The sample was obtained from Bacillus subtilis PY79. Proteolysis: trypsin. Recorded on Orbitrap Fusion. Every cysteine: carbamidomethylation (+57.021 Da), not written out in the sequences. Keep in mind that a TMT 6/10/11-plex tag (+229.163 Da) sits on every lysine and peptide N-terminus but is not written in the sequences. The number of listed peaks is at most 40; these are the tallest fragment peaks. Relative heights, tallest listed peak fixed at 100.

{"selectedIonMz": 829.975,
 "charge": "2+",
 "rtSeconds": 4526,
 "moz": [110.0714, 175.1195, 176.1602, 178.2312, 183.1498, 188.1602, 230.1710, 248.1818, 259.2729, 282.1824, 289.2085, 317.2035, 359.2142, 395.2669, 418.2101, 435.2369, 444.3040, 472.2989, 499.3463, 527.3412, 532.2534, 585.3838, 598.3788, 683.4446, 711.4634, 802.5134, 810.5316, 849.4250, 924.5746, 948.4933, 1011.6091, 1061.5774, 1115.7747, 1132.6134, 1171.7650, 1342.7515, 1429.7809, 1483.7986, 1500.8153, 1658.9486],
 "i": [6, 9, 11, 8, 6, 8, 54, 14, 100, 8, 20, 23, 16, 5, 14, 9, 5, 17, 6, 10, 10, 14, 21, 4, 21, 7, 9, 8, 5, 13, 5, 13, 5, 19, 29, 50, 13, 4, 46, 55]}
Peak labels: y1 175.1195, intact tag 230.1710, int. PIA 282.1824, a1 289.2085, b1 317.2035, int. PIAL 395.2669, y3-NH3 418.2101, y3 435.2369, a3 499.3463, b3 527.3412, y4-NH3 532.2534, b4 598.3788, b5 711.4634, b6 810.5316, y7 849.4250, b7 924.5746, y8 948.4933, b8 1011.6091, y9 1061.5774, y10 1132.6134, y12 1342.7515, precursor 1658.9486
Candidate sequences: {"SPIALVNSVNPYR": "99%"}
Mods: only the fixed ones | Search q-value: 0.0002 | Protein match: Threonine synthase (thrC, P04990) | Residues whose order the peaks leave open: P2-I3, V9-N10, P11-Y12